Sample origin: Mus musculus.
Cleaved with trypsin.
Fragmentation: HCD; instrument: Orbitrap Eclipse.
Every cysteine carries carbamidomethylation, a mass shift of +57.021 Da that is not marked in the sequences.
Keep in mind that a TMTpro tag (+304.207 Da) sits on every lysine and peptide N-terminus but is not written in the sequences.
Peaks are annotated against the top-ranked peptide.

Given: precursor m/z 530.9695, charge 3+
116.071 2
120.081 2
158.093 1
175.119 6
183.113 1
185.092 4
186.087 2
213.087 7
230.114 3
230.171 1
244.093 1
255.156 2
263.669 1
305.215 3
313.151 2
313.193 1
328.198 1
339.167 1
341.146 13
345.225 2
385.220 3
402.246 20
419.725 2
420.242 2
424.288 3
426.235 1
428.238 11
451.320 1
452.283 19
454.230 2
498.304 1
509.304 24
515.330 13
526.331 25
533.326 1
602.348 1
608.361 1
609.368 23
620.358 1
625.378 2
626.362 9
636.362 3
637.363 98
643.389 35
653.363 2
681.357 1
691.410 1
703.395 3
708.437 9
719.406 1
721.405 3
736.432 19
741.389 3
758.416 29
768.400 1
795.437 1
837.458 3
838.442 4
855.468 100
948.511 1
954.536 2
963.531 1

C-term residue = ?
Residue: arginine (R).

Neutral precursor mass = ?
1589.887 Da = 3 × (m/z − 1.00728).

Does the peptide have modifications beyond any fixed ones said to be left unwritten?
Modifications to report: none.

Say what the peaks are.
y1 175.12; y3 345.23; y4 402.25; y5 515.33; y6 643.39; y7 758.42; y8 855.47; y8++ 428.24; y9 954.54; b1 452.28; b2 509.30; b3 637.36; b4 736.43; b6 948.51; y1-NH3 158.09; y3-NH3 328.20; y4-NH3 385.22; y5-NH3 498.30; y6-NH3 626.36; y7-NH3 741.39; y8-H2O 837.46; y8-NH3 838.44; y8-NH3++ 419.73; b4-NH3 719.41; a1 424.29; a3 609.37; a4 708.44; int PD-CO 185.09; int GQ 186.09; int PD 213.09; int DQ 244.09; int PDQ 341.15; int PDQL 454.23; Imm-F 120.08; tag ion 305.22

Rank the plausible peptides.
FGQVPDQLGGLR
Confidence in the match: 99%

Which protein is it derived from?
Guanine nucleotide-exchange factor SEC12 (Preb, Q9WUQ2), residues 252 to 263.

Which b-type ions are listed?
b1, b2, b3, b4 and b6.